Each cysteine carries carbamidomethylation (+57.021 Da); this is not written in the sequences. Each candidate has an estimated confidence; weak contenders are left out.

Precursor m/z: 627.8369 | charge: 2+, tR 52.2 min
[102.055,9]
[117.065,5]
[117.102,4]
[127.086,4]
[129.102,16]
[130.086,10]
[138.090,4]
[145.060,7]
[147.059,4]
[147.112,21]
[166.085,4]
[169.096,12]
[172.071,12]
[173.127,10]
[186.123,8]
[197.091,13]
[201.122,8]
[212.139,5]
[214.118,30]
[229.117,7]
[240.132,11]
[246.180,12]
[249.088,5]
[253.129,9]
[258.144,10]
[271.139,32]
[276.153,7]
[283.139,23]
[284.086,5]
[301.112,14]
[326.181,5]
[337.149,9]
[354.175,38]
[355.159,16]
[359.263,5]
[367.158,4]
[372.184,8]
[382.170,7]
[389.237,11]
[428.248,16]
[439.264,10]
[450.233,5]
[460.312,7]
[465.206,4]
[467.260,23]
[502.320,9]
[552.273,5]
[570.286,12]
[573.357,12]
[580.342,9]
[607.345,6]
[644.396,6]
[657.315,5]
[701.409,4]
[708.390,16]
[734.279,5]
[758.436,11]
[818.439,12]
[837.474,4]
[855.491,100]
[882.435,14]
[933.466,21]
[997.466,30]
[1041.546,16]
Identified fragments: 147.112 (y1 +K) | 276.153 (y2 +E) | 389.237 (y3 +L) | 502.320 (y4 +I) | 573.357 (y5 +A) | 701.409 (y6 +Q) | 758.436 (y7 +G) | 855.491 (y8 +P) | 428.248 (y8(2+)) | 1041.546 (y10 +GE) | 214.118 (b2 +VN) | 271.139 (b3 +G) | 129.102 (y1-18) | 130.086 (y1-17) | 258.144 (y2-18) | 837.474 (y8-18) | 197.091 (b2-17) | 253.129 (b3-18) | 382.170 (b4-18) | 186.123 (a2) | 172.071 (internal-NG) | 283.139 (internal-PGQ) | 301.112 (internal-NGE) | 354.175 (internal-PGQA) | 467.260 (internal-PGQAI) | 580.342 (internal-PGQAIL) | 102.055 (immonium E)
Top candidate: VNGEPGQAILEK
ID confidence: 99%
Theoretical neutral mass: 1253.6616 Da
Bond coverage: 10 of 11
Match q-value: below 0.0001
Protein's organism: Mytilus edulis
Measured neutral mass: 1253.659 Da
Order not shown by the fragments: V1-N2

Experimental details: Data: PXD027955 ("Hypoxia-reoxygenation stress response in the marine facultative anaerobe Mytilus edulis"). Species sampled: Mytilus edulis. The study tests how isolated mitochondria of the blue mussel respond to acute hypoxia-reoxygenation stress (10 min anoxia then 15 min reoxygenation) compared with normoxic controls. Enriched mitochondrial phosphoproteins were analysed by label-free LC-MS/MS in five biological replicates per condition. Sample conditions: material: digestive gland mitochondria; extract: phosphoprotein enrichment; treatment: hypoxia-reoxygenation (10 min anoxia, 15 min reoxygenation). The proteins were cleaved with trypsin. Analysis was carried out on Q Exactive.